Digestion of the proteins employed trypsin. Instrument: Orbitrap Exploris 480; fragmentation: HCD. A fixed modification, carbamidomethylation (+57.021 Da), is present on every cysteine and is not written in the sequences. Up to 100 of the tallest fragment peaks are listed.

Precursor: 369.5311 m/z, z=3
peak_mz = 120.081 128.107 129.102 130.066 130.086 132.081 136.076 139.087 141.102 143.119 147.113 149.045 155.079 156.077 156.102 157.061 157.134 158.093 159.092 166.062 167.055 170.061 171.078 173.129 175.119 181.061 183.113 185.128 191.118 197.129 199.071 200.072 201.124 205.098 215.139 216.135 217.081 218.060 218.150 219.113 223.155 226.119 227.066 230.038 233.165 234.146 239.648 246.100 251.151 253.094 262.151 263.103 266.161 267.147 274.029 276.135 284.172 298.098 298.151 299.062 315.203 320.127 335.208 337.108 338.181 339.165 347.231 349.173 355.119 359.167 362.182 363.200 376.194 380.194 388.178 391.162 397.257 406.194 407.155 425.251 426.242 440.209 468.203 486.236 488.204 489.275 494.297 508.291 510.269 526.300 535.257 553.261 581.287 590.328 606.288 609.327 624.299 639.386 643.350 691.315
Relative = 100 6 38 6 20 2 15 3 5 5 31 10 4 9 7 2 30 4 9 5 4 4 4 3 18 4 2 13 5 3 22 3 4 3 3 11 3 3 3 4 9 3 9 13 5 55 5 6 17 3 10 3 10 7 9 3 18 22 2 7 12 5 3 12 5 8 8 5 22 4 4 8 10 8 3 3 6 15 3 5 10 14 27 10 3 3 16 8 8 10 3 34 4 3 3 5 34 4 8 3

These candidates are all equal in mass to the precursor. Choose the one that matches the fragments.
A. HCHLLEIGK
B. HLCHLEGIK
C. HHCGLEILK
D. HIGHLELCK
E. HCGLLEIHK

The answer is E. b and y ions matched to peaks: 2 for A, 2 for B, 1 for C, 2 for D and 9 for E.

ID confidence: 99%
Peak identities: y1-H2O at 129.102; y1-NH3 at 130.086; y1 at 147.113; y2-H2O at 266.161; y2-NH3 at 267.147; y2 at 284.172; b2 at 298.098; b3-H2O at 337.108; b3 at 355.119; y3 at 397.257; a4 at 440.209; b4 at 468.203; y4-H2O at 508.291; y4 at 526.300; b5 at 581.287; y5 at 639.386